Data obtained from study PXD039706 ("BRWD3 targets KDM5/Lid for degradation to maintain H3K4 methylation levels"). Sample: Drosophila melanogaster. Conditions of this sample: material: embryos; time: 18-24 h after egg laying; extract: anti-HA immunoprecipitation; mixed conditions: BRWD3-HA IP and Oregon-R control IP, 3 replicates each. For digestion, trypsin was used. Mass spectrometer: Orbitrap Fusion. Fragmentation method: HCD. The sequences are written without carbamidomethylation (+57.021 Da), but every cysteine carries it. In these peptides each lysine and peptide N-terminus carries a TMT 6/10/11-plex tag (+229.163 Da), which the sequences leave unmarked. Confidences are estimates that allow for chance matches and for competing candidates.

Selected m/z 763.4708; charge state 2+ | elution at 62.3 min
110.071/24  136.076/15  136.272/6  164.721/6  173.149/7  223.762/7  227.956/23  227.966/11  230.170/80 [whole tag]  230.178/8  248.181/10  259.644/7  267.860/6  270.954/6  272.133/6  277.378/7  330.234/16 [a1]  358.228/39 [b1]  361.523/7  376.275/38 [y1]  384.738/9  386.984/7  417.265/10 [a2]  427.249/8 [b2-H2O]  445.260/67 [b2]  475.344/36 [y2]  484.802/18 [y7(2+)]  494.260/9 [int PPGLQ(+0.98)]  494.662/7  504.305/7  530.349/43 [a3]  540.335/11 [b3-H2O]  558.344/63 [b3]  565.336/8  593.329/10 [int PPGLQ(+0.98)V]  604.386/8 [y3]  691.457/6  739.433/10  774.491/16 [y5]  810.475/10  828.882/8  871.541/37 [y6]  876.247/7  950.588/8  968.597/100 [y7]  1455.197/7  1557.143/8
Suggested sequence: QSLPPGLQ(+0.98)VK (almost certain, 99%)
Mods: deamidation on Q8
Chemical formula: C64[13C]8H122N14[15N]2O19
Precursor error: -0.7 ppm
Share of listed intensity explained: 70%
From protein: Large ribosomal subunit protein eL38 (RpL38, Q9W5N2)
Neutral mass: 1524.927 Da
Residues the ladder does not order: G6-L7